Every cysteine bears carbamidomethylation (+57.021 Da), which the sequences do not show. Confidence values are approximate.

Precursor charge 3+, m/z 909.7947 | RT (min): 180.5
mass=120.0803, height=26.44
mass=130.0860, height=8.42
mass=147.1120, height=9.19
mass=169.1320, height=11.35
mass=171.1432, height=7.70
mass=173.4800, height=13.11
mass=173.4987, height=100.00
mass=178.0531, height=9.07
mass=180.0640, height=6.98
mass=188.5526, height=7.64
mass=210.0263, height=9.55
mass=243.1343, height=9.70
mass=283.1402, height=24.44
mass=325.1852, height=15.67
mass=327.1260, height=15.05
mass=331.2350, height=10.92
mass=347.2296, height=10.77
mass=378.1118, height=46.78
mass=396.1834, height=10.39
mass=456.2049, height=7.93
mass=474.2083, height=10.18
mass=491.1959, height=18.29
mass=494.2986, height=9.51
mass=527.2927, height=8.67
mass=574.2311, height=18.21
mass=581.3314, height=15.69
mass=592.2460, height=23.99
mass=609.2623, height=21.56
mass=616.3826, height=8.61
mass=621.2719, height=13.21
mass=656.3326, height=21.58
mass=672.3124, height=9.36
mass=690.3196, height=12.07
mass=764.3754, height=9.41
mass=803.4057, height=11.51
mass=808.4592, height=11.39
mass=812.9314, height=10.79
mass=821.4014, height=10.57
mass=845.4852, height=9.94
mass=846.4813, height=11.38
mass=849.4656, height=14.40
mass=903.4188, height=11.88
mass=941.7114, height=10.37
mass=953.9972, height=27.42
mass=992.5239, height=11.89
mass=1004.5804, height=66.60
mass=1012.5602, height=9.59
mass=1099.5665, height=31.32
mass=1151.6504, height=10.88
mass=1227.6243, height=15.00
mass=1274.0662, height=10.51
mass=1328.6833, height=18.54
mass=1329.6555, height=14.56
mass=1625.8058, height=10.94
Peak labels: 147.1120: y(1) +K | 347.2296: y(3) +IS | 494.2986: y(4) +F | 581.3314: y(5) +S | 808.4592: y(7) +QV | 1004.5804: y(9) +PV | 1151.6504: y(10) +F | 812.9314: y(14)++ | 953.9972: y(17)++ +PGQ | 821.4014: b(8) | 130.0860: y(1)-NH3 | 283.1402: int(PGQ) | 325.1852: int(PVQ) | 609.2623: int(PGQPND) | 621.2719: int(PNDFF) | 120.0803: imm F
Leading candidate: SGSLEFSIPGQPNDFFPVQVSFISK
How sure: 90%
Other possibilities: none
Modifications: none
Elemental formula: C127H187N29O38
Error: +1.1 ppm
Cleavages seen: 9 of 24
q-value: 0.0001
Organism: Mus musculus
Order taken from the database: S1-I8, P9-Q11, P12-F15, P17-V18, Q19-V20, I23-S24

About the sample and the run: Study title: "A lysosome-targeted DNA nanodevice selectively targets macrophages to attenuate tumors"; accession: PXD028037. In terms of species, the sample is from Mus musculus. The digestion used trypsin. Instrument and fragmentation method: Orbitrap Fusion Lumos, HCD.